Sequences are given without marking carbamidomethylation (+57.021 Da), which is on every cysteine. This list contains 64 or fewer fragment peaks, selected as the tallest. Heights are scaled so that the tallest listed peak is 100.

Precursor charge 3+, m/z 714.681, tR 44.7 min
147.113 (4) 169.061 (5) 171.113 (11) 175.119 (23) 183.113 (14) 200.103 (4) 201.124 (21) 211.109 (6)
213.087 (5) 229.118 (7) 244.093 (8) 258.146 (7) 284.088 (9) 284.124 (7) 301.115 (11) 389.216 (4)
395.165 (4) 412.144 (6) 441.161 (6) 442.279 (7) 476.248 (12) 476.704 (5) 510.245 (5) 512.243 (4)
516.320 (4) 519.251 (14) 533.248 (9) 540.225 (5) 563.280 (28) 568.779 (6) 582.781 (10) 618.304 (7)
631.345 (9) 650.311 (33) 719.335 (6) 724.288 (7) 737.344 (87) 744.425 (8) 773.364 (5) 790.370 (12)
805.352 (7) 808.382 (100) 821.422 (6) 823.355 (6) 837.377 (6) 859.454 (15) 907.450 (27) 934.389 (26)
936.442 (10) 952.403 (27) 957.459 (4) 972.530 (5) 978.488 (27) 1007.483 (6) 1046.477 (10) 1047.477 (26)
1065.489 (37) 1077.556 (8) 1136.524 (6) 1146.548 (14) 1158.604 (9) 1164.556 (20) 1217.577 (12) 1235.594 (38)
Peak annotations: 175.12 y1 +R, 389.22 y3 +VD, 476.25 y4 +S, 563.28 y5 +S, 650.31 y6 +S, 737.34 y7 +S, 808.38 y8 +A, 907.45 y9 +V, 978.49 y10 +A, 1077.56 y11 +V, 957.46 y18++, 229.12 b2 +EV, 823.36 b7, 952.40 b8 +E, 476.70 b8++, 1065.49 b9 +I, 533.25 b9++, 1164.56 b10 +V, 582.78 b10++, 1235.59 b11 +A, 618.30 b11++, 719.34 y7-H2O, 211.11 b2-H2O, 441.16 b4-H2O, 805.35 b7-H2O, 934.39 b8-H2O, 1047.48 b9-H2O, 1146.55 b10-H2O, 1217.58 b11-H2O, 201.12 a2, 171.11 internal VA, 258.15 internal VAS, 395.17 internal QHE
Assignment: EVDDVQHEIVAVASSSSVDR
Estimated probability: 0.99
Mods: none; Intensity explained: 74%; Cleavages seen: 13 of 19; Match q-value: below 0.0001; Species: Gibberella zeae; Stretches of unproven order: E1-V2, D3-H7, V18-D19

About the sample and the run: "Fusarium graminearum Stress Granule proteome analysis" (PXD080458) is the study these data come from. Species sampled: Fusarium graminearum. The study characterises heat shock-induced stress granule-like structures in the wheat pathogen Fusarium graminearum, using purification followed by RNA-seq and proteomics. Proteins in the stress granule-enriched fraction were compared with whole-cell lysate under heat shock to find putative stress granule components, such as the mRNA export factor FgYra1. Conditions of this sample: extract: stress granule-enriched fraction. Proteins were cut into peptides with trypsin. Instrument for these spectra: Q Exactive.